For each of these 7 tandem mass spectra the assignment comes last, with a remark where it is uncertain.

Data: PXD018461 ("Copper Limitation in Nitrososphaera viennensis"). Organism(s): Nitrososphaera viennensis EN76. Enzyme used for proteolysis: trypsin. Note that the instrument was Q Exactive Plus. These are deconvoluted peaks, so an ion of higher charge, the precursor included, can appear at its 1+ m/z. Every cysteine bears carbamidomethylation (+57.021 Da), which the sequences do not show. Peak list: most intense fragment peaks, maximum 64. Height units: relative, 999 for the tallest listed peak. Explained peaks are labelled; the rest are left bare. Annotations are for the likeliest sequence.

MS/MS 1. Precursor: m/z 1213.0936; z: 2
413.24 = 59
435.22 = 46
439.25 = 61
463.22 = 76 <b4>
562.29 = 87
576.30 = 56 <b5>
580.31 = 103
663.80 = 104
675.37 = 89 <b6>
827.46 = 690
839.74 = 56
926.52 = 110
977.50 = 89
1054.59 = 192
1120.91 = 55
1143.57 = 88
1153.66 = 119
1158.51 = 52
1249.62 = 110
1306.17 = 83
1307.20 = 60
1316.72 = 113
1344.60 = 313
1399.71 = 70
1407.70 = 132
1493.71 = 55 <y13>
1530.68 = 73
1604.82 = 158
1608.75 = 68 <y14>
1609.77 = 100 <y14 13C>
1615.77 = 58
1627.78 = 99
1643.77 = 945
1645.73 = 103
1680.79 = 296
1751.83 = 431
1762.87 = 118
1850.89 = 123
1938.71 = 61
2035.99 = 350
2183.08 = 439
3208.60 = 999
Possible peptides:
- YDALLVAADSGDFVDTVEQQIR, probability 0.60

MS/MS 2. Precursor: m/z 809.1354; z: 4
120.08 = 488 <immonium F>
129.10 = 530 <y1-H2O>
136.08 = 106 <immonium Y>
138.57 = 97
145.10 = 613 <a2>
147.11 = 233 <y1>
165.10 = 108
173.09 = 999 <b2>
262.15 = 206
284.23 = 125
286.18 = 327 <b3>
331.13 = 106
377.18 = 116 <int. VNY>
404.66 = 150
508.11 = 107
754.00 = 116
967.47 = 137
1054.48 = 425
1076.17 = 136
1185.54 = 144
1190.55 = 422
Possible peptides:
- TAIFQGGEDRHGEMAVADMIHNSRVNYSK, probability 0.60

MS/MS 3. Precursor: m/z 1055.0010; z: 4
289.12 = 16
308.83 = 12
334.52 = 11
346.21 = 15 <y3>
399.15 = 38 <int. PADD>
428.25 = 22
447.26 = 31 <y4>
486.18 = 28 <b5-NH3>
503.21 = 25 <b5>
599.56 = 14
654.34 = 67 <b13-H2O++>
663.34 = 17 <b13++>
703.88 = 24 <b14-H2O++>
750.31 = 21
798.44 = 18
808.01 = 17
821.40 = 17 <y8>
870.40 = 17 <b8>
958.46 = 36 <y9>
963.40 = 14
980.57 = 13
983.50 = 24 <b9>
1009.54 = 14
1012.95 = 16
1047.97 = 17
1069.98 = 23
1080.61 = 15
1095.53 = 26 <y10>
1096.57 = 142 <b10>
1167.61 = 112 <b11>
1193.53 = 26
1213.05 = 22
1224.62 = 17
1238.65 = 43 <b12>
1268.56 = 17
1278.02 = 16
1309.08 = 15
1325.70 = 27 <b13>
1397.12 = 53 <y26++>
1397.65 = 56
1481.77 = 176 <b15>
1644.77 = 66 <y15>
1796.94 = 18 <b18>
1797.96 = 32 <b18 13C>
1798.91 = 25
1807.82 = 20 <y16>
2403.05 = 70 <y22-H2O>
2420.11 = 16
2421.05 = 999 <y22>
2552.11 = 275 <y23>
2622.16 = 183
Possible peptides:
- SATNEPNRLIAASVGLAMPADDSQYGYLSEHHSTGETAQK, probability 0.90
Modified residues: none | Monoisotopic mass: 4215.9767 Da | Mass error: -0.4 ppm | Matched intensity: 79% | Organism: Nitrososphaera viennensis | Order taken from the database: S1-E5, P6-R8, L16-A17, P19-Q24, G26-E30, S33-E36, A38-K40

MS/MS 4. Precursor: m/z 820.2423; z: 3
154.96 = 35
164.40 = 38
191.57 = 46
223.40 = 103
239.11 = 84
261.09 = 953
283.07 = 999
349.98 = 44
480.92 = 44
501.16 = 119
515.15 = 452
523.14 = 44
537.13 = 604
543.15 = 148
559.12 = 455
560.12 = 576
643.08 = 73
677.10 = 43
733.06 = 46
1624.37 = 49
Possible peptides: no confident match

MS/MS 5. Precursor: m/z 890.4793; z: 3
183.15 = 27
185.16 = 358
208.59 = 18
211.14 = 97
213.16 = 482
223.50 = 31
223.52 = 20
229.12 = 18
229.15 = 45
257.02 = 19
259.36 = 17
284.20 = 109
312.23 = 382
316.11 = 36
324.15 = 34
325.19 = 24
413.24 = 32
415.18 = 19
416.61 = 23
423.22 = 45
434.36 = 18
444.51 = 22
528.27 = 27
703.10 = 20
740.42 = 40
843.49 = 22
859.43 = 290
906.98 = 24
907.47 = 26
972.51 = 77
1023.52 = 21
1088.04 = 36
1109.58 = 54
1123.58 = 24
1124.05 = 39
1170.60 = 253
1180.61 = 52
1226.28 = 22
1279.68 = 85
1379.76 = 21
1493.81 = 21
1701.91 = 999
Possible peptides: no confident match

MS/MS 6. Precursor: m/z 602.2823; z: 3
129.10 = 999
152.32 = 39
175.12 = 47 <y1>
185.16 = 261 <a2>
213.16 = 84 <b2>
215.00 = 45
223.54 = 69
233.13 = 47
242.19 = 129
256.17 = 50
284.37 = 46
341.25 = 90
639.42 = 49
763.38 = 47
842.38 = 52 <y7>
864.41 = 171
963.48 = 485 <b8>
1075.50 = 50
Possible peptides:
- IVSKYCPDFGQGYDR, probability 0.55

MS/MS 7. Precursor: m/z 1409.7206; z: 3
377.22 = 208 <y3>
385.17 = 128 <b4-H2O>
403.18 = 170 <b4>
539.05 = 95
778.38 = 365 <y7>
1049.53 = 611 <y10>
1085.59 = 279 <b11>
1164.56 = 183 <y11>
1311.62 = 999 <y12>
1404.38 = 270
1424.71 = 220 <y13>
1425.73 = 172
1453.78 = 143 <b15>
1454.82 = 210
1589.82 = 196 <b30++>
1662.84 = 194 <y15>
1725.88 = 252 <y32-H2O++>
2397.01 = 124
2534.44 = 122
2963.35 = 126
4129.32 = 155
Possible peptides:
- SDSLIGSVIGRPGTLPKDVEDVTVETHLFDTAVGTQDMVK, probability 0.90
Modified residues: none | Monoisotopic mass: 4226.1417 Da | Mass error: -0.4 ppm | Matched intensity: 76% | Organism: Nitrososphaera viennensis | Order taken from the database: S1-L4, I5-R11, P12-L15, P16-E25, T26-H27, T31-V33, G34-D37, M38-K40